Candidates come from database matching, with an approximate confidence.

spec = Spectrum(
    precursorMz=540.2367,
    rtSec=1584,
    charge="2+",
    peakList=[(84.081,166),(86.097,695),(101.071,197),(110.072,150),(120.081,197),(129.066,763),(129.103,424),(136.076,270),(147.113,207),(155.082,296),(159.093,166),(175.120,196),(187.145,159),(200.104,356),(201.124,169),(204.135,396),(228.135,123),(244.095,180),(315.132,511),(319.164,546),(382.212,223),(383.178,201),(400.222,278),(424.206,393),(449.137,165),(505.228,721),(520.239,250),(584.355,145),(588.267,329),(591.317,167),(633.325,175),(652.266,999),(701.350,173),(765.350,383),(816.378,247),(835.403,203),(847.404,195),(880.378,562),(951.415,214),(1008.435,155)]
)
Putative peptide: AGADIM(+15.99)GEN(+0.98)GK, probability 99%
Modified residues: oxidation on M6 and deamidation on N9
Formula: C42H70N12O19S
Theoretical neutral mass: 1078.4601 Da
Bond coverage: 9 of 10
Neutral mass: 1078.459 Da
Explained peaks: 652.266 = y6, 129.066 = b2, 505.228 = y5, 86.097 = imm. L/I, 880.378 = y8, 319.164 = y3, 315.132 = b4, 129.103 = y1-H2O, 204.135 = y2, 765.350 = y7, 200.104 = b3, 588.267 = y6-CH4SO, 816.378 = y8-CH4SO, 951.415 = y9, 147.113 = y1, 383.178 = y7²⁺, 101.071 = a2, 244.095 = int(GAD), 701.350 = y7-CH4SO, 84.081 = imm. K-NH3, 449.137 = int(M(+15.99)GEN(+0.98)), 1008.435 = y10

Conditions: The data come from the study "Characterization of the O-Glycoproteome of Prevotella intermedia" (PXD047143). The biological source of the sample is Prevotella intermedia ATCC 25611 = DSM 20706. Conditions of this sample: strain: ATCC 25611. Digestion: trypsin. Recorded on Orbitrap Fusion Lumos.